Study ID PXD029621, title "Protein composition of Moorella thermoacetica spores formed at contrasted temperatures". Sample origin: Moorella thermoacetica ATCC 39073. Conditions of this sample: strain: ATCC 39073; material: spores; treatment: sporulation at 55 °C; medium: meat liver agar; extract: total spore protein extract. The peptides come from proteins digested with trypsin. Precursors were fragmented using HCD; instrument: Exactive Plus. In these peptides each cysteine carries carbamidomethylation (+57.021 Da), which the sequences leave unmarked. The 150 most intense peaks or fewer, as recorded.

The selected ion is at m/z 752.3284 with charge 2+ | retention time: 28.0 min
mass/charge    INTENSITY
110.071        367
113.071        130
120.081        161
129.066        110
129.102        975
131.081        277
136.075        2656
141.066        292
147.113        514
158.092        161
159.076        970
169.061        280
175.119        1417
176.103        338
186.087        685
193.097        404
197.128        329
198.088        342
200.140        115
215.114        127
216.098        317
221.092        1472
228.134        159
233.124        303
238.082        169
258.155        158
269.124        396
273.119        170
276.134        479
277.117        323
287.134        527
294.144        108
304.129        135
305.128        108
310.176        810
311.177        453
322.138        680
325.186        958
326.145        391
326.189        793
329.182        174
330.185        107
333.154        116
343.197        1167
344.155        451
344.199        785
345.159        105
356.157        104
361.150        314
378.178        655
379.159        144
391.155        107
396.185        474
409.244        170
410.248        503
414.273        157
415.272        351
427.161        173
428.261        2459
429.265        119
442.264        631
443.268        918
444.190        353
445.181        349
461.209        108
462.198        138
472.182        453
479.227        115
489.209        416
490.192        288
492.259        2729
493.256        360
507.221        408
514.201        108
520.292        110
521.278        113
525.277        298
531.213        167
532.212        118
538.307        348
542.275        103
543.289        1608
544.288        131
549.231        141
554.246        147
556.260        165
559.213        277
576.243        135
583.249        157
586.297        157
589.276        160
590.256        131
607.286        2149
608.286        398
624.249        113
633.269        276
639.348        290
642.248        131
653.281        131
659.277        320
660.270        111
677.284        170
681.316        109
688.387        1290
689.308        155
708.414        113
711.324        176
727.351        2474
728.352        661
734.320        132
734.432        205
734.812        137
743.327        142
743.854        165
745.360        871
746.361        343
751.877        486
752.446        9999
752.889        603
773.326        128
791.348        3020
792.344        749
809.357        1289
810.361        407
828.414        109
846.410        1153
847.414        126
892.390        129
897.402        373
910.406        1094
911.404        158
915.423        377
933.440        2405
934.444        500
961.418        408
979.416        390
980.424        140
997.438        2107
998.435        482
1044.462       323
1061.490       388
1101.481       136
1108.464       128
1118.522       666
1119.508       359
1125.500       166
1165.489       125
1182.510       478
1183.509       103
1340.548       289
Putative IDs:
1. YGTGQSTW[Oxidation]DGIM[Oxidation]R, probability 0.90
Modified residues: oxidation on W8 and oxidation on M12
Chemical formula: C63H94N18O23S
Calculated mass: 1502.6460 Da
Error: -2.5 ppm
Explained intensity: 47%
Bonds covered: 10 of 12
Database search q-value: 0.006
Ion assignments:
y1 175.119
y4 492.259
y5 607.286
y6 809.357
y7 910.406
y8 997.438
y9 1125.500
b2 221.092
b3 322.138
b4 379.159
b5 507.221
b11 1182.510
y1-NH3 158.092
y2-CH4SO 258.155
y2-NH3 305.128
y4-CH4SO 428.261
y5-CH4SO 543.289
y5-H2O 589.276
y5-NH3 590.256
y6-CH4SO 745.360
y6-H2O 791.348
y7-CH4SO 846.410
y7-H2O 892.390
y8-CH4SO 933.440
y8-H2O 979.416
y9-NH3 1108.464
y9-H2O++ 554.246
y10-CH4SO 1118.522
y10-NH3++ 583.249
b3-H2O 304.129
b4-H2O 361.150
b5-H2O 489.209
b5-NH3 490.192
b6-H2O 576.243
b7-H2O 677.284
b11-NH3 1165.489
a2 193.097
a3 294.144
a5 479.227
precursor-H2O++ 743.327
internal-GTG-H2O 198.088
internal-GTG 216.098
internal-TGQ-H2O 269.124
internal-GQS 273.119
internal-TGQ 287.134
internal-GTGQ 344.155
Imm-Y 136.075
internal-GTGQ iso1 345.159
y4-CH4SO iso1 429.265
y5-CH4SO iso1 544.288
y5 iso1 608.286
y6-CH4SO iso1 746.361
y6 iso1 810.361
y7-CH4SO iso1 847.414
y7 iso1 911.404
y8-CH4SO iso1 934.444
y8-H2O iso1 980.424
y8 iso1 998.435
b11 iso1 1183.509